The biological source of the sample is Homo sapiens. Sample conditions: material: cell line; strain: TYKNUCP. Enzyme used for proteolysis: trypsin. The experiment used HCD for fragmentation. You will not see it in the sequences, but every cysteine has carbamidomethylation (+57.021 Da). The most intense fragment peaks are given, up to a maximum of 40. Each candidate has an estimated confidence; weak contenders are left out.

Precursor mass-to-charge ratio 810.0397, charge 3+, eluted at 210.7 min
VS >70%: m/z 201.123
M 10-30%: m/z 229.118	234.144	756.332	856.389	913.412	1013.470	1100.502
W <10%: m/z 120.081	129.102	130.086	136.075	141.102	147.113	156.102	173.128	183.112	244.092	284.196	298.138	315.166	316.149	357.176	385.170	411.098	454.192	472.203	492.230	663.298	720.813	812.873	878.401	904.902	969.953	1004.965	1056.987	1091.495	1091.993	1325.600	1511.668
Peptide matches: {"DISSSLNSLADSNAREFEEESK": "99%"}
Mods: none
Molecular formula: C99H158N28O43
Calculated monoisotopic mass: 2427.1038 Da
Explained intensity: 88%
Protein's organism: Homo sapiens
Neutral mass: 2427.097 Da
Residues whose order the peaks leave open: D1-I2, S12-E18
Peak annotations:
147.113 → y1
234.144 → y2
492.230 → y4
1325.600 → y11
663.298 → y11²⁺
720.813 → y12²⁺
1511.668 → y13
756.332 → y13²⁺
812.873 → y14²⁺
856.389 → y15²⁺
913.412 → y16²⁺
969.953 → y17²⁺
1013.470 → y18²⁺
1056.987 → y19²⁺
1100.502 → y20²⁺
229.118 → b2
316.149 → b3
129.102 → y1-H2O
130.086 → y1-NH3
904.902 → y16-NH3²⁺
1004.965 → y18-NH3²⁺
1091.495 → y20-H2O²⁺
1091.993 → y20-NH3²⁺
298.138 → b3-H2O
385.170 → b4-H2O
472.203 → b5-H2O
201.123 → a2
315.166 → int. SLN
120.081 → immonium F